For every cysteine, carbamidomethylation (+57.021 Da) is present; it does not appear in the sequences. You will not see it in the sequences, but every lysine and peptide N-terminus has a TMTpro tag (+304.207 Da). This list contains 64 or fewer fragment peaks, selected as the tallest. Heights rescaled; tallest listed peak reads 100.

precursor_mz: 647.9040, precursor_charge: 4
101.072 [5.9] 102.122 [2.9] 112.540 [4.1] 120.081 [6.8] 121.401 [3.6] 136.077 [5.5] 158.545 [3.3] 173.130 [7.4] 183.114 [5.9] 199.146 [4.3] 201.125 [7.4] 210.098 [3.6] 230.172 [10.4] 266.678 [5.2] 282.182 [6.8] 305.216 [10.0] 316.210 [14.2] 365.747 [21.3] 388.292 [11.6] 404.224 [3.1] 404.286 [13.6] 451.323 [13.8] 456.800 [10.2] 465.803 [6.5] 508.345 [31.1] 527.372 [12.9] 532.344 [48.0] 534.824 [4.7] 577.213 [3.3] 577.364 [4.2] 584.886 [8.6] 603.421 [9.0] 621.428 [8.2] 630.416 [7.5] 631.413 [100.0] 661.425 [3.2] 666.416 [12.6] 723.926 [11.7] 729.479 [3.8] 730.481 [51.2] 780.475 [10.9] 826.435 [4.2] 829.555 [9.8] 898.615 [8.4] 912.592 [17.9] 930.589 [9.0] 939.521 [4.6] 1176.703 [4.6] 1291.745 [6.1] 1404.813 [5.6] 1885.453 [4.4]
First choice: VQVVVTVLDYDKIGK (prob. 50%); else VQVVVTVLDYDKLGK (prob. 50%)
Leucine and isoleucine cannot be told apart here.
Assigned peaks for the first candidate:
imm. Q 101.072
imm. Y 136.077
int(VT-CO) 173.130
int(VT-H2O) 183.114
int(VV) 199.146
int(VT) 201.125
intact tag 305.216
b1 404.286
y1 451.323
y2 508.345
y4²⁺ 527.372
b2 532.344
y5²⁺ 584.886
a3 603.421
y3 621.428
b3 631.413
int(DKI) 661.425
y6²⁺ 666.416
y7²⁺ 723.926
b4 730.481
y8²⁺ 780.475
int(DYDK) 826.435
b5 829.555
b6-H2O 912.592
b6 930.589

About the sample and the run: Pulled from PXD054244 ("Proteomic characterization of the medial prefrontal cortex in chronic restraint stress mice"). Sample: Mus musculus. The sample: material: medial prefrontal cortex. Digest: trypsin. Acquired on Orbitrap Fusion Lumos.